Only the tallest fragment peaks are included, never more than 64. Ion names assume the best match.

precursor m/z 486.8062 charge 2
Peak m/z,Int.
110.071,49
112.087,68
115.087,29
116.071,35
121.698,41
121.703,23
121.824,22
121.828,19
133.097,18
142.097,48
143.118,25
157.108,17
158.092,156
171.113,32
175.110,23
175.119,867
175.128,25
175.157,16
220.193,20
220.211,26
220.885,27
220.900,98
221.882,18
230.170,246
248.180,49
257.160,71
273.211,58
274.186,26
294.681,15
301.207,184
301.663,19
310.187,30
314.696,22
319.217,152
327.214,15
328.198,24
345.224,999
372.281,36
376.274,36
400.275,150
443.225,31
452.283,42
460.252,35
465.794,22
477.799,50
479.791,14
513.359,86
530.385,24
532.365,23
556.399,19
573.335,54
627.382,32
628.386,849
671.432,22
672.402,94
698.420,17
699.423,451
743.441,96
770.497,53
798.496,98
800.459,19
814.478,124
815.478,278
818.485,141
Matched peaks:
y1 +R 175.12
y2 +V 274.19
y3 +A 345.22
y4 +D 460.25
y5 +L 573.34
y6 +V 672.40
b1 +(tmt)-A 301.21
b2 +V 400.28
b3 +L 513.36
b4 +D 628.39
b5 +A 699.42
b6 +V 798.50
y1-H2O 157.11
y1-NH3 158.09
y2-NH3 257.16
y3-H2O 327.21
y3-NH3 328.20
y4-NH3 443.23
a1 273.21
a2 372.28
a5 671.43
a6 770.50
prec-H2O²⁺ 477.80
int AV-CO 143.12
int AV 171.11
immonium R-NH3 112.09
tag ion 230.17
Putative IDs:
* (tmt)-AVLDAVR (confident, 99%)
Molecular formula: C40[13C]4H78N11[15N]O12
Monoisotopic mass: 971.5967 Da
Share of listed intensity explained: 74%
Bond coverage: 6 of 6
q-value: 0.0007
Precursor neutral mass: 971.598 Da
Residues the ladder does not order: none

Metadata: The sample was obtained from Oceanidesulfovibrio marinus. Recorded for this sample: run type: fraction series; strain: CS1; material: cells. Digest: trypsin. The mass spectrometer used was Q Exactive Plus, with HCD as the fragmentation method.